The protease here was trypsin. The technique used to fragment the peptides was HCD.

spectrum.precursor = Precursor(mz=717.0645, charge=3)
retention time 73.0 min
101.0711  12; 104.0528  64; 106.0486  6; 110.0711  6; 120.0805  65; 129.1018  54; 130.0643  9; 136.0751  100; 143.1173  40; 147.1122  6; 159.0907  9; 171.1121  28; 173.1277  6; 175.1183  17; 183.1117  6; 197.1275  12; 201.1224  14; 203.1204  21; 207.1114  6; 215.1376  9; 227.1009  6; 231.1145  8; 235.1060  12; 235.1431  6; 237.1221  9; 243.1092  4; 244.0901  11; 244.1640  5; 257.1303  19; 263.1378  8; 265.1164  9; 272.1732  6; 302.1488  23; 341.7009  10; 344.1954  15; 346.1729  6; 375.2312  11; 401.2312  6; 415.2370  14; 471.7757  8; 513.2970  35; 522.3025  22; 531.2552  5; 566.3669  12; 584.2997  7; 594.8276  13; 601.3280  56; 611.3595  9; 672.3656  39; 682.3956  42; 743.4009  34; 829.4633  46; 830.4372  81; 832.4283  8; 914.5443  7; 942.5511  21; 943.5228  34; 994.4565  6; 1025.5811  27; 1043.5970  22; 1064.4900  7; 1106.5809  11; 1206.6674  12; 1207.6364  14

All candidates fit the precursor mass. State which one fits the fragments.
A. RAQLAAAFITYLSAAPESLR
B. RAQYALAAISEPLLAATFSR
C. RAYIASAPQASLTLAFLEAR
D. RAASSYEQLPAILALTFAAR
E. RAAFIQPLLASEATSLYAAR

RAQLAAAFITYLSAAPESLR (A). Matched b and y fragment ions: 20 for A, 1 for B, 2 for C, 1 for D and 2 for E.

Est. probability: 99%
Ions assigned: [(101.07, "imm Q"), (120.08, "imm F"), (136.08, "imm Y"), (173.13, "int LS-CO"), (175.12, "y1"), (183.11, "int LS-H2O"), (197.13, "int IT-H2O"), (201.12, "int LS"), (215.14, "int IT"), (227.10, "int PE"), (235.14, "b4(2+)"), (237.12, "int TY-CO"), (265.12, "int TY"), (341.70, "b7(2+)"), (375.23, "y3"), (415.24, "b8(2+)"), (471.78, "b9(2+)"), (513.30, "b10-H2O(2+)"), (522.30, "b10(2+)"), (584.30, "y5-NH3"), (594.83, "b11-H2O(2+)"), (601.33, "y5"), (611.36, "b6"), (672.37, "y6"), (682.40, "b7"), (743.40, "y7"), (829.46, "b8"), (830.44, "y8"), (832.43, "y16-NH3(2+)"), (942.55, "b9"), (943.52, "y9"), (1025.58, "b10-H2O"), (1043.60, "b10"), (1106.58, "y10"), (1206.67, "b11"), (1207.64, "y11")]